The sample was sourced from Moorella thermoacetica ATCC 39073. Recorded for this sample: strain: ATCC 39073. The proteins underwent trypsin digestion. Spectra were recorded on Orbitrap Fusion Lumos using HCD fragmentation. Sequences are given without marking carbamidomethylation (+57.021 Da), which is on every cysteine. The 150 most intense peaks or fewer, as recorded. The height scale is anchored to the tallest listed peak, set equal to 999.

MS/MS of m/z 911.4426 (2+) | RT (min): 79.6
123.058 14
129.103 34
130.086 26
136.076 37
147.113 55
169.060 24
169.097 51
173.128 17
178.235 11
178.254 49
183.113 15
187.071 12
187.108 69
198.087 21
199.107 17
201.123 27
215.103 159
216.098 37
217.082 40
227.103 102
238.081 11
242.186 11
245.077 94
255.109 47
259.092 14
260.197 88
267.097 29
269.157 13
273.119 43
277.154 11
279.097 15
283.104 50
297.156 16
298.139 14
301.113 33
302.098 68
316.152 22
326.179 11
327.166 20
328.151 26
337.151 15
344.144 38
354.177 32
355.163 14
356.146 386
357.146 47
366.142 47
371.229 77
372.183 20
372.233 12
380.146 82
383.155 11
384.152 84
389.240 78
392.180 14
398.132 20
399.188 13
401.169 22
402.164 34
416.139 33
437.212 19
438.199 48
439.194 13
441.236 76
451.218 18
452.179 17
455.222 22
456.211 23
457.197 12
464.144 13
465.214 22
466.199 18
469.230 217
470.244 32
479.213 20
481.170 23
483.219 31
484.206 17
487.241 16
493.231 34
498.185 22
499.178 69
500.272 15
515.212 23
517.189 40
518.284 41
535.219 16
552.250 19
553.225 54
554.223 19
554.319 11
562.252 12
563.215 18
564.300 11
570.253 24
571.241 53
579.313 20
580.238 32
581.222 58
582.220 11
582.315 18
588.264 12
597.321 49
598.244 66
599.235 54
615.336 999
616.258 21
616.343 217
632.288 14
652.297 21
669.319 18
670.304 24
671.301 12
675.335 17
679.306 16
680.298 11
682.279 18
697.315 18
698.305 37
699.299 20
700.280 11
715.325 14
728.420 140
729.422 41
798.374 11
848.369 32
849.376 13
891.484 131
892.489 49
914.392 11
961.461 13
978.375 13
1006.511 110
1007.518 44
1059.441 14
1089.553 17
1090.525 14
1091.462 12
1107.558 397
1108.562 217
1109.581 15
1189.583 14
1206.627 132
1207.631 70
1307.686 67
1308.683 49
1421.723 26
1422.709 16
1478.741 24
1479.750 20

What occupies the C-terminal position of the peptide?
K (lysine).

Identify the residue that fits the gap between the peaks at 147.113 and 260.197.
The gap is 113.084, which matches leucine or isoleucine (L/I), residue mass 113.084.

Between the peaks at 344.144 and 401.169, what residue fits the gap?
gap=57.025; residue=glycine (G); residue mass=57.021

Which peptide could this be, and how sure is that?
VDEGNTVTDYLPEEIK - confident

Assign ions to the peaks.
129.10 -> y1-H2O; 130.09 -> y1-NH3; 136.08 -> Y immonium; 147.11 -> y1; 169.06 -> int. EG-H2O; 173.13 -> int. TV-CO; 183.11 -> int. TV-H2O; 187.07 -> int. EG; 187.11 -> a2; 198.09 -> int. NT-H2O; 199.11 -> int. PE-CO; 201.12 -> int. TV; 215.10 -> b2; 216.10 -> int. NT; 217.08 -> int. TD; 227.10 -> int. PE; 242.19 -> y2-H2O; 245.08 -> int. DE; 255.11 -> int. GNT-H2O; 259.09 -> int. EE; 260.20 -> y2; 273.12 -> int. GNT; 277.15 -> int. YL; 279.10 -> int. DY; 283.10 -> int. EGN-H2O; 301.11 -> int. EGN; 302.10 -> int. DEG; 316.15 -> a3; 344.14 -> b3; 356.15 -> int. PEE; 357.15 -> int. PEE M+1; 371.23 -> y3-H2O; 372.23 -> y3-H2O M+1; 380.15 -> int. TDY; 383.16 -> b4-H2O; 389.24 -> y3; 392.18 -> int. DYL; 401.17 -> b4; 402.16 -> int. EGNT; 416.14 -> int. DEGN; 469.23 -> int. LPEE; 479.21 -> int. VTDY; 493.23 -> int. TDYL; 498.19 -> b5-NH3; 500.27 -> y4-H2O; 515.21 -> b5; 518.28 -> y4; 588.26 -> a6; 597.32 -> y5-H2O; 598.24 -> b6-H2O; 599.24 -> b6-NH3; 615.34 -> y5; 616.26 -> b6; 616.34 -> y5 M+1; 697.32 -> b7-H2O; 698.31 -> b7-NH3; 715.33 -> b7; 728.42 -> y6; 729.42 -> y6 M+1; 891.48 -> y7; 892.49 -> y7 M+1; 1006.51 -> y8; 1007.52 -> y8 M+1; 1089.55 -> y9-H2O; 1090.53 -> y9-NH3; 1107.56 -> y9; 1108.56 -> y9 M+1; 1206.63 -> y10; 1207.63 -> y10 M+1; 1307.69 -> y11; 1308.68 -> y11 M+1; 1421.72 -> y12; 1478.74 -> y13; 1479.75 -> y13 M+1